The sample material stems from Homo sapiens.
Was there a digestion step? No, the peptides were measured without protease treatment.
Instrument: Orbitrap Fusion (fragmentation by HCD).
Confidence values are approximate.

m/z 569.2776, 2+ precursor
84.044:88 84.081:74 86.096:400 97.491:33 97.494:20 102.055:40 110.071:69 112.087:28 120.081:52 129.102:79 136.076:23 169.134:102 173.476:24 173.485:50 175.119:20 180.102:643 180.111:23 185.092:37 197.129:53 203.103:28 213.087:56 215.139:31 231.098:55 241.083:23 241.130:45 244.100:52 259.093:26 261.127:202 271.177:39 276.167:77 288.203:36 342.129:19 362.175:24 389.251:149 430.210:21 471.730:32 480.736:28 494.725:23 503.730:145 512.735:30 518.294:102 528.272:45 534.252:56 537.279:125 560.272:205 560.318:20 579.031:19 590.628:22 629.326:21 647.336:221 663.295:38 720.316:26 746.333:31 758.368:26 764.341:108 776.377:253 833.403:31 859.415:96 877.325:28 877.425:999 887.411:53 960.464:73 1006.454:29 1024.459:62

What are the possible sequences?
- LM[Oxidation]TEEETRL 0.99

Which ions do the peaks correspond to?
84.044 is imm(E-H2O) | 86.096 is imm(L/I) | 102.055 is imm(E) | 112.087 is imm(R-NH3) | 197.129 is b2-CH4SO | 203.103 is int TE-CO | 213.087 is int TE-H2O | 231.098 is int TE | 241.083 is int EE-H2O | 259.093 is int EE | 261.127 is b2 | 271.177 is y2-NH3 | 288.203 is y2 | 362.175 is b3 | 389.251 is y3 | 430.210 is y7-H2O++ | 480.736 is y8-CH4SO++ | 494.725 is b8-H2O++ | 503.730 is b8++ | 512.735 is y8++ | 518.294 is y4 | 537.279 is precursor-CH4SO++ | 560.272 is precursor-H2O++ | 629.326 is y5-H2O | 647.336 is y5 | 758.368 is y6-H2O | 776.377 is y6 | 859.415 is y7-H2O | 877.425 is y7 | 960.464 is y8-CH4SO | 1006.454 is b8 | 1024.459 is y8

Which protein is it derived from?
Lysine-specific demethylase 5A (KDM5A, P29375), residues 641 to 649.